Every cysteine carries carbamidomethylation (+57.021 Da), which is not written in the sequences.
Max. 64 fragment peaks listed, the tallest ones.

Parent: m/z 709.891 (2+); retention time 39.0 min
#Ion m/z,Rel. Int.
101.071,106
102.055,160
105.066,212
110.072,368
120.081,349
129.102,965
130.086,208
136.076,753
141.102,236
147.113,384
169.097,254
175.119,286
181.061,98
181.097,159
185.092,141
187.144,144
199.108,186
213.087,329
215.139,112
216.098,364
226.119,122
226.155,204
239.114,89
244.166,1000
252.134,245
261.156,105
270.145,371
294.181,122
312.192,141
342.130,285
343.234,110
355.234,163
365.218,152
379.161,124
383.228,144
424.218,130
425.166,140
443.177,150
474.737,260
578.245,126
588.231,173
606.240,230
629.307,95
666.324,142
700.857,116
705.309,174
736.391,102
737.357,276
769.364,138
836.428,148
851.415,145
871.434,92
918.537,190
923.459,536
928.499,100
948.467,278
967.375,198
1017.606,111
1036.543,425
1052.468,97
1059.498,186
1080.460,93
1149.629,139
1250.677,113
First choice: APTILSVANQYNK [90%]
Formula: C63H103N17O20; Calculated mass: 1417.7565 Da; Share of listed intensity explained: 44%; Measured neutral mass: 1417.767 Da
Interpreted peaks:
* 101.071 = immonium Q
* 129.102 = y1-H2O
* 130.086 = y1-NH3
* 136.076 = immonium Y
* 141.102 = a2
* 147.113 = y1
* 169.097 = b2
* 252.134 = b3-H2O
* 261.156 = y2
* 270.145 = b3
* 294.181 = PTI-H2O internal
* 312.192 = PTI internal
* 355.234 = a4
* 365.218 = b4-H2O
* 383.228 = b4
* 424.218 = y3
* 666.324 = y5
* 737.357 = y6
* 836.428 = y7
* 923.459 = y8
* 1036.543 = y9
* 1149.629 = y10
* 1250.677 = y11

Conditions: Digested with trypsin. Note that the instrument was Q Exactive HF-X.